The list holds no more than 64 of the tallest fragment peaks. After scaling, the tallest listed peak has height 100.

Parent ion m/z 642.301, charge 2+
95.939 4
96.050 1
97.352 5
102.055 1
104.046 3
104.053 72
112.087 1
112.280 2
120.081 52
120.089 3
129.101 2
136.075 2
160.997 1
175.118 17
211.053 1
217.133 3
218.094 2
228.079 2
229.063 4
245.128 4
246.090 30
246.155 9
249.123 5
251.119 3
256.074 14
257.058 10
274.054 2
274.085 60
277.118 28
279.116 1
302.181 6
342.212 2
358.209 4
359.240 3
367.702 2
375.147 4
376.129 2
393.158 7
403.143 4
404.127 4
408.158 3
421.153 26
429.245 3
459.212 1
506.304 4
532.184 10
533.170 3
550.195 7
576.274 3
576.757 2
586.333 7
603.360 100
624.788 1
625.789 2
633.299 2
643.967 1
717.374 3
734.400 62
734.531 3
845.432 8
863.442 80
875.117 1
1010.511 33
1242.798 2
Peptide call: [Formyl]-NMFEMPFLAR - 25%
Neutral mass: 1282.587 Da
Peak identities: immonium E at 102.055, immonium M at 104.053, immonium R-NH3 at 112.087, immonium F at 120.081, y1 at 175.118, int PF-CO at 217.133, int PF at 245.128, a2 at 246.090, y2 at 246.155, int FE-CO at 249.123, int MF-CO at 251.119, b2-H2O at 256.074, b2-NH3 at 257.058, b2 at 274.085, int FE at 277.118, int MF at 279.116, y5^2+ at 302.181, y3-NH3 at 342.212, int PFL at 358.209, y3 at 359.240, y6^2+ at 367.702, a3 at 393.158, b3-H2O at 403.143, b3-NH3 at 404.127, int MFE at 408.158, b3 at 421.153, int PFLA at 429.245, y4 at 506.304, b4-H2O at 532.184, b4-NH3 at 533.170, b4 at 550.195, y5-NH3 at 586.333, y5 at 603.360, prec-H2O^2+ at 633.299, y6-NH3 at 717.374, y6 at 734.400, y7-H2O at 845.432, y7 at 863.442, y8 at 1010.511

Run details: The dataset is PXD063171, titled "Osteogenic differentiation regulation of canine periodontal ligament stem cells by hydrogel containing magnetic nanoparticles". The sample material stems from Canis lupus lupus. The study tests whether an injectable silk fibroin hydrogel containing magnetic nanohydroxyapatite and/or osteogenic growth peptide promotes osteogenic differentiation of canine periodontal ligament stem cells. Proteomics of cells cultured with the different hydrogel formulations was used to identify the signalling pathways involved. The sample: material: periodontal ligament stem cells. The protease here was trypsin. Instrument: Q Exactive.